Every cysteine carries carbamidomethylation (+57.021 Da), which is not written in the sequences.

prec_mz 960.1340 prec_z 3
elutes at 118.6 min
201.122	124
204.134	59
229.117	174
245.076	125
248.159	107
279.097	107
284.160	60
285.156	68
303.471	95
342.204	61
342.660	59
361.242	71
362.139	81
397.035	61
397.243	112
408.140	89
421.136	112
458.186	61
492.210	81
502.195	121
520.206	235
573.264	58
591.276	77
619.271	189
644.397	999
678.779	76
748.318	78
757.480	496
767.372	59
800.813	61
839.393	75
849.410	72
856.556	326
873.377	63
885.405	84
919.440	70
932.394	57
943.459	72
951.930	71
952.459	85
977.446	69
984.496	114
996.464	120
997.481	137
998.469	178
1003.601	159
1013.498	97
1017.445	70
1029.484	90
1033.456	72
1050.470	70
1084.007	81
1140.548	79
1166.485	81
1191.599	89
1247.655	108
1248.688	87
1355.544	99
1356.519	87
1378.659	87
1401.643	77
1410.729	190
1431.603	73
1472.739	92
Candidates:
1. SAM[+15.9949]DVVEDSYANGIYDEFVIPSVITK, 90%
Mods: oxidation on M3 | Intensity explained: 58% | Backbone bonds with an ion: 12 of 25 | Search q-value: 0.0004 | Species: Bacillus atrophaeus | Precursor neutral mass: 2877.380 Da | Residues whose order the peaks leave open: S1-D4, D8-G13, Y15-E17, P21-V23, T25-K26
Matched peaks: 201.12: int VE-CO; 229.12: int VE; 245.08: int ED; 248.16: y2; 279.10: int YD; 284.16: int PSV; 285.16: int NGI; 361.24: y3; 362.14: int M[+15.9949]DV; 397.24: int VIPS; 408.14: int YDE; 421.14: b4; 492.21: a5; 502.20: b5-H2O; 520.21: b5; 591.28: a6; 619.27: b6; 644.40: y6; 748.32: b7; 757.48: y7; 856.56: y8; 1003.60: y9; 1166.49: b11-H2O; 1355.54: b13; 1410.73: y12

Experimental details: Source organism: Bacillus atrophaeus ATCC 9372. Sample details: strain: ATCC 9372; material: spores; extract: SDS-PAGE single band, trypsin digest. Peptides were generated by digestion with trypsin. The spectra were recorded on Q Exactive HF.